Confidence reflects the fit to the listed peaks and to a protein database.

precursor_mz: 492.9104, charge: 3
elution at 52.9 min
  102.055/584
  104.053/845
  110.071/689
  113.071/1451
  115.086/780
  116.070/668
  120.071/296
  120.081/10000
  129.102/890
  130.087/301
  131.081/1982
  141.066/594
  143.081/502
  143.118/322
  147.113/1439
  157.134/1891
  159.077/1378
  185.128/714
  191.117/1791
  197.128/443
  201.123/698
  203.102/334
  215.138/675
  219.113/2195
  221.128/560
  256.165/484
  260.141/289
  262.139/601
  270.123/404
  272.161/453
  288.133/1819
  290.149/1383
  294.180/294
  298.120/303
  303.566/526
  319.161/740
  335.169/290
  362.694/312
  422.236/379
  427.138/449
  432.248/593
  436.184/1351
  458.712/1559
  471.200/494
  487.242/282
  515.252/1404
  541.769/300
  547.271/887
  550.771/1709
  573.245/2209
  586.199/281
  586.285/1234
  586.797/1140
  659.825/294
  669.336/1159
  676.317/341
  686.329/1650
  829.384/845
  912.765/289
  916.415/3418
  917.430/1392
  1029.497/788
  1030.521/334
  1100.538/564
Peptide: GTFAALSE(+14.02)LHC(+71.04)DK - 90%
Precursor mass error: +1.0 ppm | Intensity explained: 74% | Bonds covered: 11 of 12 | From protein: Hemoglobin subunit beta (HBB, P02070) | Precursor neutral mass: 1475.709 Da
What each peak is: 120.08 [immonium F], 916.42 [y7], 573.25 [y4], 219.11 [internal FA], 131.08 [a2], 157.13 [internal AL-CO], 288.13 [b3-H2O], 191.12 [internal FA-CO], 550.77 [y9(2+)], 686.33 [y5], 458.71 [y7(2+)], 147.11 [y1], 515.25 [y8(2+)], 290.15 [internal FAA], 159.08 [b2], 436.18 [y3], 586.29 [y10(2+)], 129.10 [y1-H2O], 829.38 [y6], 1029.50 [y8], 115.09 [internal AA-CO], 185.13 [internal AL], 201.12 [internal LS], 110.07 [immonium H], 262.14 [y2], 141.07 [b2-H2O], 1100.54 [y9], 143.08 [internal AA], 256.17 [internal AAL], 272.16 [internal ALS], 427.14 [internal HC(+71.04)D], 130.09 [y1-NH3], 541.77 [y9-H2O(2+)], 659.83 [y11(2+)]

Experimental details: This sample is of Bos taurus origin. The study asks why Holstein dairy cows with high milk urea concentrations have lower renal clearance of urea, uric acid and creatinine. It compares renal clearance and the kidney cortex and medulla proteome of 9 high-milk-urea cows with 9 low-milk-urea cows kept on the same diet. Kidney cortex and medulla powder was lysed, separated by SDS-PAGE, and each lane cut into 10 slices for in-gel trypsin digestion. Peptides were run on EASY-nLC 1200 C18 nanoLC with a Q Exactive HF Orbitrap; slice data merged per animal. Experimental condition: strain: German Holstein; material: kidney cortex and medulla; medium: total mixed ration, 15% crude protein. Digestion was done with trypsin. Note that the instrument was Q Exactive HF.